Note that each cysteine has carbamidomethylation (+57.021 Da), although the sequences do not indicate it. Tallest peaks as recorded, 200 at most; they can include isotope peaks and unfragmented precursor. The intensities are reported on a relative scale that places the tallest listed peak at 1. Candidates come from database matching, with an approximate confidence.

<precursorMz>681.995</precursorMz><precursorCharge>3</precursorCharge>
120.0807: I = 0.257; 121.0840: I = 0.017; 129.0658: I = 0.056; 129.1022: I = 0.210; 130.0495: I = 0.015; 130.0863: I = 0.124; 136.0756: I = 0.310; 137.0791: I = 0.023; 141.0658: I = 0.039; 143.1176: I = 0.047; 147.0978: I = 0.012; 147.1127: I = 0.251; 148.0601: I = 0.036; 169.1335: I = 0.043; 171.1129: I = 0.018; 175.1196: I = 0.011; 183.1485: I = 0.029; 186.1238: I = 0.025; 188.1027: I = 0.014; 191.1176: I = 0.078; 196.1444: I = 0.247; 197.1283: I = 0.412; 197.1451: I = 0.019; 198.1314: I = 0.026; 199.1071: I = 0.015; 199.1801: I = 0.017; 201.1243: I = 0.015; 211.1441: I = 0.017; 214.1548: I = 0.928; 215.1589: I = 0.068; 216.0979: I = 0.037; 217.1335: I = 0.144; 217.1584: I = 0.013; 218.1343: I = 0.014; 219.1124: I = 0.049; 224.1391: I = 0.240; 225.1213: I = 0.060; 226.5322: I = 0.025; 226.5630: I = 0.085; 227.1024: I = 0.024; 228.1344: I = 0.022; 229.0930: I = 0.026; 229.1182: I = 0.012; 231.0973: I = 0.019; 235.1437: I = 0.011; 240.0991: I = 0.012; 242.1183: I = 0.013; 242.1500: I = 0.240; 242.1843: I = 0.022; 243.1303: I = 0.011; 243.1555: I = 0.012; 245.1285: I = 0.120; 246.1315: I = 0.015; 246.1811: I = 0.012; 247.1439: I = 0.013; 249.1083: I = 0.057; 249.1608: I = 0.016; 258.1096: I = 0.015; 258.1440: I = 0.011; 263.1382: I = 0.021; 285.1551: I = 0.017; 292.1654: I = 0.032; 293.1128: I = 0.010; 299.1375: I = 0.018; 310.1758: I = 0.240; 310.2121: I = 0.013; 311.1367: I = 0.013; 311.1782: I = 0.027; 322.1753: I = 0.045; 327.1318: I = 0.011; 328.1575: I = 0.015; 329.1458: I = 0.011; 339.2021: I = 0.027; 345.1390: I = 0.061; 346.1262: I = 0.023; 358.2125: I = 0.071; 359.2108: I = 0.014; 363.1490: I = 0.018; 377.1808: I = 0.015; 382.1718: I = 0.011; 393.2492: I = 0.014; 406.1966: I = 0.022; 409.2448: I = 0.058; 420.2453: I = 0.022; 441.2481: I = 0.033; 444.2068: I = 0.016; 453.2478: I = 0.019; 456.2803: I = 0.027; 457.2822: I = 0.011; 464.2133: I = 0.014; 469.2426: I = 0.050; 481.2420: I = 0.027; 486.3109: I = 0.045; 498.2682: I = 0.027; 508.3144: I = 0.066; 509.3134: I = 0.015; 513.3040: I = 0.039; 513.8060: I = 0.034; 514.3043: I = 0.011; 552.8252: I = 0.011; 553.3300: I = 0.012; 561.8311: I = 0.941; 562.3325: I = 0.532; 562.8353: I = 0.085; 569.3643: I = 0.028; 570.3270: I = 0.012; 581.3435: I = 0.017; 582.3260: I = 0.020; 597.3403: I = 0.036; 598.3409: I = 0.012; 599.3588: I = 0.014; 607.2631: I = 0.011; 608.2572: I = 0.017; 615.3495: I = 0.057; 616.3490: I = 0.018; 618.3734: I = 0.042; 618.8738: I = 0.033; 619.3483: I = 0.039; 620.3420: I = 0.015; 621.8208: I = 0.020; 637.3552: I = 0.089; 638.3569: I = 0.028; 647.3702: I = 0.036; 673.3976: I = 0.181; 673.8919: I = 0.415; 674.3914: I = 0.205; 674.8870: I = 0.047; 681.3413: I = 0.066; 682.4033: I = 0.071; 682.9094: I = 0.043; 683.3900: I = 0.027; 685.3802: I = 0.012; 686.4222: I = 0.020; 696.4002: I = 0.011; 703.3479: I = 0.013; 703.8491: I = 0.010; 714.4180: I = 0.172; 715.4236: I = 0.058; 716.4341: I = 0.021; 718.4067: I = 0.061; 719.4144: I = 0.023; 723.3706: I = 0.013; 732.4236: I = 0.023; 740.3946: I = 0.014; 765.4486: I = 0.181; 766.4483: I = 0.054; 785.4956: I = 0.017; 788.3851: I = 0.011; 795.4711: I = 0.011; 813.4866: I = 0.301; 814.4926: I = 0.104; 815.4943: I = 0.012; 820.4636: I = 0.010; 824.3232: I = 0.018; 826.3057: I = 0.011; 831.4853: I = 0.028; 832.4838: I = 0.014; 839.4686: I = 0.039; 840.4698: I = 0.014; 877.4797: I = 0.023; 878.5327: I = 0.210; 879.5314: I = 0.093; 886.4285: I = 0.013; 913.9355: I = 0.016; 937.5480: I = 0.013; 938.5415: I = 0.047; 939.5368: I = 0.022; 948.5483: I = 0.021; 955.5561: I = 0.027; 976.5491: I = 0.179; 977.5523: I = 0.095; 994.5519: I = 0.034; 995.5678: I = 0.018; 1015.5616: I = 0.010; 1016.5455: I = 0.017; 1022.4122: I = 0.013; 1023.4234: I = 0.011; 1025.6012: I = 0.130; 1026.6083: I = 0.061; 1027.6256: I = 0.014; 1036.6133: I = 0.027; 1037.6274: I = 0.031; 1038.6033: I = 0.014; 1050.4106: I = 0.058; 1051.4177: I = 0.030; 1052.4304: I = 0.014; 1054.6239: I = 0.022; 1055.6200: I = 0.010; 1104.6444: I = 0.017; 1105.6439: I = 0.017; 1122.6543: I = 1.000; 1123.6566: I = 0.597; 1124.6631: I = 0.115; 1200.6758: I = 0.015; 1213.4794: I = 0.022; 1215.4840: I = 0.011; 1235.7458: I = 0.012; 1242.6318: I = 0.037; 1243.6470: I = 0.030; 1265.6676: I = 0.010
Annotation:
136.08  Imm-Y
813.49  y8-H2O
120.08  Imm-F
147.11  y1
129.10  y1-H2O
976.55  y9-H2O
130.09  y1-NH3
814.49  y8-H2O isotope
977.55  y9-H2O isotope
191.12  a2
718.41  y7
1050.41  b8
219.11  b2
1242.63  y11
647.37  y6
994.55  y9
1051.42  b8 isotope
831.49  y8
137.08  Imm-Y isotope
719.41  y7 isotope
420.25  y4
1213.48  b9
621.82  y11(2+)
121.08  Imm-F isotope
832.48  y8 isotope
1052.43  b8 2nd isotope
703.35  y12(2+)
246.18  y2
815.49  y8-H2O 2nd isotope
703.85  y12(2+) isotope
Top candidate: FAEQYYPEYLANLSSVK with a sodium ion in place of a proton (+21.982 Da); the site is not settled
ID confidence: strong
Not ruled out: none
Taxon: Fervidobacterium pennivorans

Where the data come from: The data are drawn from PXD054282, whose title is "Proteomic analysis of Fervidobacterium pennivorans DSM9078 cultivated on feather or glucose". The sample analysed here came from Fervidobacterium pennivorans DSM 9078. Recorded for this sample: strain: DSM 9078; genome: CP003260. The protease here was trypsin. Data were collected on Orbitrap Exploris 480.